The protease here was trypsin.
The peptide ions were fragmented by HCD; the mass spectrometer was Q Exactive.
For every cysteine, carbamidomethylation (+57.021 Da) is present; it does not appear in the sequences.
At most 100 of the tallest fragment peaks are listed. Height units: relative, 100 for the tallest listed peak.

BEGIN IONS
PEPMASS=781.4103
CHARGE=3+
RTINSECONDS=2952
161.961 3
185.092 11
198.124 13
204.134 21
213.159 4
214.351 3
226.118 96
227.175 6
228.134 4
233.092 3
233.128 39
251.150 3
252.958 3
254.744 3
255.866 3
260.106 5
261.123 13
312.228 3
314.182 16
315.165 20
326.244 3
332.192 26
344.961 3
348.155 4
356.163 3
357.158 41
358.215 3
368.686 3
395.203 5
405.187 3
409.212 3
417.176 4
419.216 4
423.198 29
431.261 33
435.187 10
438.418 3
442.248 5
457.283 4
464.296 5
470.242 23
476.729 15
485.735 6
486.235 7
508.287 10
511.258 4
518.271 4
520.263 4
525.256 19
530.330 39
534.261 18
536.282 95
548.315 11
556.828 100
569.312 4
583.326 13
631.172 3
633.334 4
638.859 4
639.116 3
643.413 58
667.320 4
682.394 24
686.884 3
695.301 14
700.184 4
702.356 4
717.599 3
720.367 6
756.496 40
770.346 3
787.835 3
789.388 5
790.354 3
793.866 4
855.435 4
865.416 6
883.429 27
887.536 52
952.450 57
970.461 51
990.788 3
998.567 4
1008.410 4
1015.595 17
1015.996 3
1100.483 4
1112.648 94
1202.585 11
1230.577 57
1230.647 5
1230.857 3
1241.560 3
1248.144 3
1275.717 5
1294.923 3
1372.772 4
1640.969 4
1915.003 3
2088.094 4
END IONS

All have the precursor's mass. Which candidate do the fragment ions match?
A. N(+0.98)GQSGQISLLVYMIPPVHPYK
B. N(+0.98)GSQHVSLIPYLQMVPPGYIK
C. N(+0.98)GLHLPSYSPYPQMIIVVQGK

C; N(+0.98)GLHLPSYSPYPQMIIVVQGK. Tally of matched b and y ions: 0 for A, 1 for B and 23 for C.

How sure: 98%
Fragment assignments: 185.092: int. PS | 198.124: int. PQ-CO | 204.134: y2 | 213.159: int. IV | 226.118: int. PQ | 227.175: int. II | 228.134: int. VQ | 233.128: int. PY-CO | 251.150: int. LH | 260.106: int. QM | 261.123: int. PY | 312.228: int. IVV | 314.182: y3-H2O | 315.165: y3-NH3 | 326.244: int. IIV | 332.192: y3 | 348.155: int. PSY | 357.158: int. PQM | 358.215: int. MII | 395.203: a4 | 405.187: b4-H2O | 423.198: b4 | 431.261: y4 | 435.187: int. PSYS | 457.283: int. MIIV | 470.242: int. PQMI | 476.729: b9-H2O++ | 485.735: b9++ | 486.235: int. PYPQ | 508.287: a5 | 518.271: b5-H2O | 525.256: b10-H2O++ | 530.330: y5 | 534.261: b10++ | 536.282: b5 | 548.315: y10-NH3++ | 556.828: y10++ | 583.326: int. PQMII | 633.334: b6 | 643.413: y6 | 682.394: int. PQMIIV | 686.884: y12++ | 695.301: int. PSYSPY | 702.356: b7-H2O | 720.367: b7 | 756.496: y7 | 793.866: b14++ | 855.435: a8 | 865.416: b8-H2O | 883.429: b8 | 887.536: y8 | 952.450: b9-H2O | 970.461: b9 | 998.567: y9-NH3 | 1015.595: y9 | 1112.648: y10 | 1202.585: a11 | 1230.577: b11 | 1275.717: y11 | 1372.772: y12